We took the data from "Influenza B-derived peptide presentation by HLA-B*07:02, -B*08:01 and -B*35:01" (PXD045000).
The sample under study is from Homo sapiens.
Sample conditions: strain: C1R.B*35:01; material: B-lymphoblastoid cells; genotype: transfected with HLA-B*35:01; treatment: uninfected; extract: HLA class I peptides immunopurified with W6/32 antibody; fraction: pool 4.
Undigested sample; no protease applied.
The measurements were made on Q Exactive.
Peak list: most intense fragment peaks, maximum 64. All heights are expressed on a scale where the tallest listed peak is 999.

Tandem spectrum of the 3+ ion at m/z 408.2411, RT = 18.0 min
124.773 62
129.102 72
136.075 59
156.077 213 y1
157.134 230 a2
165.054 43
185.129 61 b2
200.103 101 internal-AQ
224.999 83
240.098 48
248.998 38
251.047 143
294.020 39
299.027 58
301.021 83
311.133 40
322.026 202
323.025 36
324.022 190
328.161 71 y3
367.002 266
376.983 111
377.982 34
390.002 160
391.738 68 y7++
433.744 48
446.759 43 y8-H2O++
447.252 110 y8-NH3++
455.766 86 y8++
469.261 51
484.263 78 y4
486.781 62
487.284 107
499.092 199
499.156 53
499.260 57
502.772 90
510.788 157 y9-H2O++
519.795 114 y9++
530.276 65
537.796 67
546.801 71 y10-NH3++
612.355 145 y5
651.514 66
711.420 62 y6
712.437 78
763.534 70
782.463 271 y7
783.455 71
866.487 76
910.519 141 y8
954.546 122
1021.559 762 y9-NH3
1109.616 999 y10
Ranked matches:
  LAQQAVKRTAH: very strong, 99%
Mods: none
Formula: C52H91N19O15
Theoretical neutral mass: 1221.6942 Da
Precursor error: +5.9 ppm
Backbone bonds with an ion: 9 of 10
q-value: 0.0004
Protein's organism: Homo sapiens